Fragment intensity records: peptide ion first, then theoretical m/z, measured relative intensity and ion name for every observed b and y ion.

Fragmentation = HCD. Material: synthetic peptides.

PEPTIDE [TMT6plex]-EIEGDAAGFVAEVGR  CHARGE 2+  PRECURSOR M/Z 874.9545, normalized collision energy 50
175.119 42 y1+
232.140 14 y2+
359.213 100 b1+
460.251 4 y4+
472.297 20 b2+
531.289 5 y5+
601.339 15 b3+
630.357 2 y6+
658.361 6 b4+
773.388 49 b5+
844.425 18 b6+
905.484 1 y9+
915.462 8 b7+
972.484 16 b8+
976.521 5 y10+
1091.548 3 y11+
1119.552 1 b9+

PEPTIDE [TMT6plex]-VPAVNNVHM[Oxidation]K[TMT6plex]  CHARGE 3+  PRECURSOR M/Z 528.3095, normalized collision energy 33
329.239 87 b1+
330.689 89 y3++
376.276 72 y1+
380.223 19 y4++
437.244 8 y5++
494.266 8 y6++
497.328 77 b3+
523.311 89 y2+
530.809 51 b8++
604.326 9 b9++
627.845 55 y9++
660.370 72 y3+
710.440 62 b5+
759.438 6 y4+
824.483 100 b6+
923.551 68 b7+

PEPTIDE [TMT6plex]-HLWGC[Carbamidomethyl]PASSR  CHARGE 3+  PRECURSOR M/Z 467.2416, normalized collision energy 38
175.119 23 y1+
184.118 3 b1++
240.660 1 b2++
259.140 16 y5++
262.151 3 y2+
333.700 12 b3++
349.183 17 y3+
362.211 44 b4++
367.229 80 b1+
420.220 27 y4+
442.226 4 b5++
480.313 62 b2+
517.273 100 y5+
666.393 8 b3+
677.304 8 y6+
723.414 18 b4+
734.325 29 y7+
883.445 2 b5+
920.404 2 y8+

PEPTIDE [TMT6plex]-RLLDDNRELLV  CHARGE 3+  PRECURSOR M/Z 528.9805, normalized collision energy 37
118.086 20 y1+
193.639 12 b1++
231.170 18 y2+
250.181 5 b2++
306.723 8 b3++
344.254 4 y3+
364.237 90 b4++
386.271 7 b1+
421.750 100 b5++
478.772 8 b6++
556.822 4 b7++
600.335 5 y10++
612.439 2 b3+
621.344 18 b8++
629.398 2 y5+
677.886 16 b9++
727.466 5 b4+
734.428 12 b10++
743.441 41 y6+
842.493 6 b5+
858.468 25 y7+
973.495 4 y8+
1086.579 2 y9+
1199.663 2 y10+

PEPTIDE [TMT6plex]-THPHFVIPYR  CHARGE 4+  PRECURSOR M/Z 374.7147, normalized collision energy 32
175.119 40 y1+
218.121 13 y3++
234.642 2 b2++
331.218 8 b1+
351.698 100 b4++
425.232 60 b5++
435.235 90 y3+
468.277 48 b2+
474.766 13 b6++
548.319 3 y4+
565.330 3 b3+
702.388 4 b4+

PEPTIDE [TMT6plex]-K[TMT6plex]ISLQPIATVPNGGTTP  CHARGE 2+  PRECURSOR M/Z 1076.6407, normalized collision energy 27
116.071 5 y1+
587.428 7 b1+
643.305 100 y7+
655.434 15 b8++
705.958 35 b9++
742.373 8 y8+
755.492 52 b10++
861.040 5 b12++
889.551 10 b13++
900.628 7 b4+
918.061 5 b14++
968.585 13 b15++
1019.109 57 b16++
1028.687 40 b5+
1124.595 8 y12+
1238.824 15 b7+
1309.861 17 b8+
1410.908 17 b9+
1509.977 62 b10+

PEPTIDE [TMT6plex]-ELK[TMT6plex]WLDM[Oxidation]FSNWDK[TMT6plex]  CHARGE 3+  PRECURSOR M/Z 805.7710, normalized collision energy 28
359.213 7 b1+
376.276 39 y1+
415.281 8 b3++
472.297 3 b2+
491.303 14 y2+
508.321 8 b4++
564.863 21 b5++
622.376 100 b6++
677.382 13 y3+
695.894 14 b7++
769.428 20 b8++
791.425 13 y4+
812.944 15 b9++
869.966 14 b10++
878.457 13 y5+
963.005 5 b11++
972.508 2 y11++
1020.519 14 b12++
1025.525 5 y6+
1029.050 4 y12++
1172.561 9 y7+
1287.588 3 y8+

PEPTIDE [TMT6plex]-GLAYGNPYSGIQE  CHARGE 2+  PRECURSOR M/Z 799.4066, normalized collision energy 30
148.060 4 y1+
276.119 27 y2+
400.276 8 b2+
471.313 13 b3+
634.376 13 b4+
793.373 7 y7+
805.441 100 b6+
902.493 5 b7+
1065.557 12 b8+
1152.589 10 b9+
1209.610 19 b10+
1322.694 9 b11+

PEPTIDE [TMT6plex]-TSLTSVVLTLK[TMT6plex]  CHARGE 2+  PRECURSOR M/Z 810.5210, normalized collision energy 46
331.218 65 b1+
376.276 84 y1+
418.250 100 b2+
489.360 37 y2+
531.334 55 b3+
590.407 35 y3+
632.382 57 b4+
703.492 21 y4+
719.414 86 b5+
802.560 11 y5+
818.482 47 b6+
901.628 2 y6+
917.551 29 b7+
988.660 3 y7+
1030.635 7 b8+
1089.708 2 y8+
1131.682 2 b9+

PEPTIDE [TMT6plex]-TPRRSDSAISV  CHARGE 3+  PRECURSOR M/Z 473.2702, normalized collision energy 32
118.086 37 y1+
205.118 100 y2+
331.218 5 b1+
370.740 6 b4++
414.256 3 b5++
471.770 44 b6++
515.286 18 b7++
550.804 90 b8++
607.346 45 b9++
650.862 14 b10++

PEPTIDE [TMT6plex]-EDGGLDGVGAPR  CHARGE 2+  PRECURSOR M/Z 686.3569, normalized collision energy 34
175.119 8 y1+
272.172 11 y2+
343.209 3 y3+
359.213 12 b1+
400.230 5 y4+
474.240 39 b2+
499.299 1 y5+
531.261 4 b3+
556.320 100 y6+
588.283 5 b4+
671.347 5 y7+
701.367 8 b5+
784.431 2 y8+
816.394 75 b6+
841.453 3 y9+
873.415 14 b7+
898.474 34 y10+
972.484 8 b8+
1013.501 9 y11+
1029.505 11 b9+
1100.542 17 b10+
1197.595 4 b11+